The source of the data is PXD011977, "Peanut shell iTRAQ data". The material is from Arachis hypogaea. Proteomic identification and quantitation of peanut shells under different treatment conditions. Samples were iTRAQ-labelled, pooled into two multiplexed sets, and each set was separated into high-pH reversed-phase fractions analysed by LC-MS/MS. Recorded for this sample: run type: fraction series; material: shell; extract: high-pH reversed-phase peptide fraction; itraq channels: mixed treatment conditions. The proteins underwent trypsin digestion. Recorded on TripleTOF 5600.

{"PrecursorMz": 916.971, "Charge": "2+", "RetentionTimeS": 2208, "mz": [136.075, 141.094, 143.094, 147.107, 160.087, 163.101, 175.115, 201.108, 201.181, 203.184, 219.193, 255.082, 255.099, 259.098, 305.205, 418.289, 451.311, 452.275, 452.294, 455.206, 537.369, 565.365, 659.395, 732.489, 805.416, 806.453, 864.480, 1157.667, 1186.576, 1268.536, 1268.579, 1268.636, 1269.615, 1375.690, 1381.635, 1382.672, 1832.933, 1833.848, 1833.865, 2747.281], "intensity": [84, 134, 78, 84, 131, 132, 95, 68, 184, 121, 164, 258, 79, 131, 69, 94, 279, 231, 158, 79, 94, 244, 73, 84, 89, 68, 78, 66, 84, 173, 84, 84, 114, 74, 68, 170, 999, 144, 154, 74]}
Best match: [+304.2054]-FLPC[+57.0215]YQVVESMR
How sure: low, 60%
Alternative assignments: something else - low, 40%
Peak assignments: {"1268.58": "y10", "1381.64": "y11", "452.28": "b1", "565.37": "b2", "537.37": "a2", "1832.93": "precursor", "136.08": "Imm-Y"}